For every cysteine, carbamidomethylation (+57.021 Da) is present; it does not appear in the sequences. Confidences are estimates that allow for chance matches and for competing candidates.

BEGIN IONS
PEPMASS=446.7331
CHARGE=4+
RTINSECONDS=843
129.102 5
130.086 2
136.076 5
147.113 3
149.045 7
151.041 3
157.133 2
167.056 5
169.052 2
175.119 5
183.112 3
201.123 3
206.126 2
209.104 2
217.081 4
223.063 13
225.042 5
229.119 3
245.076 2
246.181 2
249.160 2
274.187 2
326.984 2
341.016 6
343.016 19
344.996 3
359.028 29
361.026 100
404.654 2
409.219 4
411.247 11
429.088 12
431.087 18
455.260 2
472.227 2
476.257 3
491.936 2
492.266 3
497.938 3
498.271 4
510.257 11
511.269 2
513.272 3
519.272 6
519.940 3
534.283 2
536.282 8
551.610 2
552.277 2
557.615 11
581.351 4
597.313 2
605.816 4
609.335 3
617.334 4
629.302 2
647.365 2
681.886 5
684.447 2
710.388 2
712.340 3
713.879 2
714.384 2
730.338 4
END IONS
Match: LDEGLRKEDM(+15.99)AVHVR
How sure: 99%
PTMs: oxidation on M10
Calculated mass: 1782.9047 Da
Mass error: -0.8 ppm
Cleavages seen: 7 of 14
Protein match: E3 ubiquitin-protein ligase HUWE1 (HUWE1, Q7Z6Z7)
Protein positions: 4008-4022
Taxon: Homo sapiens
Residues the ladder does not order: G4-M10, A11-V12
Peak assignments:
175.119  y(1)
201.123  a(2)
206.126  y(3)++
229.119  b(2)
274.187  y(2)
411.247  y(3)
476.257  y(12)+++
510.257  b(5)-H2O
519.272  y(13)+++
557.615  y(14)+++
581.351  y(5)
681.886  y(12)-CH4SO++
713.879  y(12)++
714.384  y(12)++ iso1

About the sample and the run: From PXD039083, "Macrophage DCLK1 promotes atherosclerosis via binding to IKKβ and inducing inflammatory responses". Source organism: Homo sapiens. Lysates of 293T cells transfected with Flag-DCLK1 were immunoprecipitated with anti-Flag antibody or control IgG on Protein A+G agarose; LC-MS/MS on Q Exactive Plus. Sample details: strain: HEK293T; material: cell lysate immunoprecipitate; genotype: Flag-DCLK1 overexpression; extract: co-immunoprecipitation. Protease: trypsin. How were the spectra acquired? On Q Exactive Plus, using HCD.